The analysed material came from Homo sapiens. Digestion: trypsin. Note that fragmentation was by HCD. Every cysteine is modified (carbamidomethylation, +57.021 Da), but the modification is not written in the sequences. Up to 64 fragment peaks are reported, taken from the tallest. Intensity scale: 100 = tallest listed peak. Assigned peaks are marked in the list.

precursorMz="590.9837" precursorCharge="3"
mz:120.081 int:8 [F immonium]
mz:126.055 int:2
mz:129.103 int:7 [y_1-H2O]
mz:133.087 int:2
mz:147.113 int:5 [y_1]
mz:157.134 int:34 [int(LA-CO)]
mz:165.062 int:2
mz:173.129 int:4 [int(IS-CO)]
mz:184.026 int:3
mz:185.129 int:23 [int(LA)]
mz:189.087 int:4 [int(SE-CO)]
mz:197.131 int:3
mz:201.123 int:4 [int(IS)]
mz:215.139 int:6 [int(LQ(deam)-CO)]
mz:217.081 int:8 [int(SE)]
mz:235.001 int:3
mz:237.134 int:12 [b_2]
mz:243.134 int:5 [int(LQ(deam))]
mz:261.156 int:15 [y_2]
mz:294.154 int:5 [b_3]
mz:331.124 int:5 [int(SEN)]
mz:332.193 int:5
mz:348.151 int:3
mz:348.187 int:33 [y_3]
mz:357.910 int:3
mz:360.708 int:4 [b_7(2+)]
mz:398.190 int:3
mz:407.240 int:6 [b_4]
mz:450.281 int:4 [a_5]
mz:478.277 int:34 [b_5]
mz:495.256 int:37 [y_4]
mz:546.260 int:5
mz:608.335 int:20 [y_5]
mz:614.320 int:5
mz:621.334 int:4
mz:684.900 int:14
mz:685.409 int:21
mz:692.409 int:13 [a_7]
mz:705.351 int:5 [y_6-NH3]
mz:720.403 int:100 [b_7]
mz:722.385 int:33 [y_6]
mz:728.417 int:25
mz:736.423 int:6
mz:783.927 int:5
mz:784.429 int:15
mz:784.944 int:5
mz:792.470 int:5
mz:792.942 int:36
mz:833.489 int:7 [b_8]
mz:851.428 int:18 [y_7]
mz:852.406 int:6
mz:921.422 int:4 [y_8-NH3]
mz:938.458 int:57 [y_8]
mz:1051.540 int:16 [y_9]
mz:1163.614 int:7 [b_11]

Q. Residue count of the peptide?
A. Length: 16 residues.

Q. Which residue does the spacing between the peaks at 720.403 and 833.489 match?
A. Spacing 113.086 -> leucine or isoleucine (L/I), residue mass 113.084.

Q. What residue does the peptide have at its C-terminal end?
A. It is lysine (K).

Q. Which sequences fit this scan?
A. VHGLALQ(deam)ISENLFSNK (very high, 99%)